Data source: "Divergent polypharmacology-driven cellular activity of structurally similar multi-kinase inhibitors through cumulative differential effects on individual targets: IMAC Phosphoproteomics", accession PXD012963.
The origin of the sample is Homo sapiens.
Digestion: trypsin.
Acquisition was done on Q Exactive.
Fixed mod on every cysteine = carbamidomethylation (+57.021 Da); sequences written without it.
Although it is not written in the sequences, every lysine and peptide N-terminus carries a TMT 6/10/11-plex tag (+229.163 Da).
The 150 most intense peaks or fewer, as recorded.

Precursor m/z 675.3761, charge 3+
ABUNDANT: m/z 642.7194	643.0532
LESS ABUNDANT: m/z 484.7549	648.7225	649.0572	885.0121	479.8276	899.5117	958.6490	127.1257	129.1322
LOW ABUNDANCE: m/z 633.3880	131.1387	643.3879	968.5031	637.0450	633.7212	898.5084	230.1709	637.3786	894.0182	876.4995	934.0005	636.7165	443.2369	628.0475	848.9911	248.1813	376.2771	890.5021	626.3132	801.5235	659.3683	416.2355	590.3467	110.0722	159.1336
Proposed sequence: GESRPET[Phospho]PKQK - very strong
Modifications: phosphorylation on T7
Calculated monoisotopic mass: 2023.1072 Da
Error: -0.4 ppm
Intensity explained: 62%
Bond coverage: 5 of 10
From protein: Nipped-B-like protein (NIPBL, Q6KC79)
Organism: Homo sapiens
Precursor neutral mass: 2023.106 Da
Fragment assignments:
- prec-H3PO4^3, 642.7194
- prec-H3PO4^3 M+1, 643.0532
- b(7)-H3PO4^2, 484.7549
- y(4)^2, 479.8276
- y(4), 958.6490
- reporter, 127.1257
- reporter, 129.1322
- reporter, 131.1387
- prec-H3PO4^3 M+2, 643.3879
- b(7)-H3PO4, 968.5031
- cleaved tag, 230.1709
- b(6)^2, 443.2369
- y(1), 376.2771
- b(4), 659.3683
- b(2), 416.2355